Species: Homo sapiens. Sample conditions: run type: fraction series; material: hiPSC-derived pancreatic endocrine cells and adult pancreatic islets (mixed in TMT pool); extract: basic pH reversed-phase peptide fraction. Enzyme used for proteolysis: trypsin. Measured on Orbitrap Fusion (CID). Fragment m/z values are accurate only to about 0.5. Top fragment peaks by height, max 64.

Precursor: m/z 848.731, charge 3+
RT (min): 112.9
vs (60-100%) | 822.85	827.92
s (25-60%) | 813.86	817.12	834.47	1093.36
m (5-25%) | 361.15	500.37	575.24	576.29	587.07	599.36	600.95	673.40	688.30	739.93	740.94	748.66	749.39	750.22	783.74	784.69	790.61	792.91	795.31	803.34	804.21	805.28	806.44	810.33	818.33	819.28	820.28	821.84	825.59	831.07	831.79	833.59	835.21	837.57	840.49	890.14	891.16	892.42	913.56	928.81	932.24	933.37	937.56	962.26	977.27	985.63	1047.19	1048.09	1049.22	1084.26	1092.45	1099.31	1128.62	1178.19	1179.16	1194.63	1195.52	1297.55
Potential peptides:
1) (tmt)-SQSSSLLDM(ox)GNMSASDLDVADR (prob. 0.60)
2) (tmt)-SQSSSLLDMGNM(ox)SASDLDVADR (prob. 0.35)
The fragments leave the site open.
From protein: Exocyst complex component 1 (EXOC1, Q9NV70)
Taxon: Homo sapiens
Measured neutral mass: 2543.171 Da
Assigned peaks (first sequence): 361.15 = y3, 575.24 = y5, 576.29 = y5 isotope, 748.66 = b12++, 749.39 = y14++, 803.34 = y7, 819.28 = b6, 820.28 = b6 isotope, 827.92 = b14++, 890.14 = y8, 928.81 = b16++, 932.24 = b7, 985.63 = b17++, 1092.45 = b19++, 1194.63 = b9